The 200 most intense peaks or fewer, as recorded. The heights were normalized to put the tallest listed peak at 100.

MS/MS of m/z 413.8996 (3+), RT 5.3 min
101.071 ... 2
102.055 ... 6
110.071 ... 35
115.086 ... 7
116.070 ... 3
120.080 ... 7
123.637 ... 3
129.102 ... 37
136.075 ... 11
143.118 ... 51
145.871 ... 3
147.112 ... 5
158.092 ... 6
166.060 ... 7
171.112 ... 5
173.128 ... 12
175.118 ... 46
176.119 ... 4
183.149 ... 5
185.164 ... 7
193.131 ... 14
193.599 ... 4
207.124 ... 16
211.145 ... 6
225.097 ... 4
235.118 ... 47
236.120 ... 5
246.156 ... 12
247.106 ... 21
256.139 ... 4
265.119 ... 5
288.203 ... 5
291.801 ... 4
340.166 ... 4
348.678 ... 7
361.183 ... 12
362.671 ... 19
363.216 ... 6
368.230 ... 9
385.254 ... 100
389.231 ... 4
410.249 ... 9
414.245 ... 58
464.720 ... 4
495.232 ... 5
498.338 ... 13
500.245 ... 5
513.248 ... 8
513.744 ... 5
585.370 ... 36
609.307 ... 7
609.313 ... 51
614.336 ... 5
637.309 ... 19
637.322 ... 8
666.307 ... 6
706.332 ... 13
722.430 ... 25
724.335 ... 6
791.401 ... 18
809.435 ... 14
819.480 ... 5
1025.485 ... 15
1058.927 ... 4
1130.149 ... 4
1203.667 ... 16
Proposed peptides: {"EYKPHSIPLR": 0.99}
Modified residues: none; Intensity explained: 50%; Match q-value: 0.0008; Order taken from the database: E1-K3
Peak annotations:
y1 +R 175.118
y2 +L 288.203
y3 +P 385.254
y3 2+ 193.131
y4 +I 498.338
y5 +S 585.370
y6 +H 722.430
y7 +P 819.480
y7 2+ 410.249
y1-NH3 158.092
y3-NH3 368.230
b4-H2O 500.245
b5-H2O 637.309
b6-H2O 724.335
b6-H2O 2+ 362.671
a1 102.055
a2 265.119
int(IP-CO) 183.149
int(PH-CO) 207.124
int(IP) 211.145
int(HS) 225.097
int(PH) 235.118
int(KPH) 363.216
immonium H 110.071
immonium Y 136.075
int(PH) isotope 236.120

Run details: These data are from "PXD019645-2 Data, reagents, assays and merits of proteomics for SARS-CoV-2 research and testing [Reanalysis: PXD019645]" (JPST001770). The sample was digested using trypsin. Acquired on Orbitrap Fusion Lumos.